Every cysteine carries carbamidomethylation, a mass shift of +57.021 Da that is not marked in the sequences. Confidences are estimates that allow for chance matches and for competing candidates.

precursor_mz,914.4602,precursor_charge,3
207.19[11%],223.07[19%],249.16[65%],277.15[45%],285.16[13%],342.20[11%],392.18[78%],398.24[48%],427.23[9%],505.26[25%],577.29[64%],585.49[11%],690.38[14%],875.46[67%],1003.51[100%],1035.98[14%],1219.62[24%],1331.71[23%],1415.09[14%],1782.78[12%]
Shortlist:
- YIDILGESAKSFEDAVQNAITETAR | 90%
Modified residues: none; Formula: C119H189N31O43
Peak identities: 249.16 = a2+, 277.15 = b2+, 342.20 = IDI internal, 392.18 = b3+, 427.23 = QNAI internal, 505.26 = b4+, 577.29 = y5+, 690.38 = y6+, 875.46 = y8+, 1003.51 = y9+

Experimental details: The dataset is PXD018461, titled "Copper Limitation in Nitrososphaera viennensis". Organism(s): Nitrososphaera viennensis EN76. Experimental condition: strain: EN76; material: cells; treatment: copper limitation (TETA chelator); time: 13 days; extract: TRIzol protein extract. Enzyme: trypsin. Spectra from Q Exactive Plus. Fragments with a clear isotope pattern were recalculated as singly charged ions.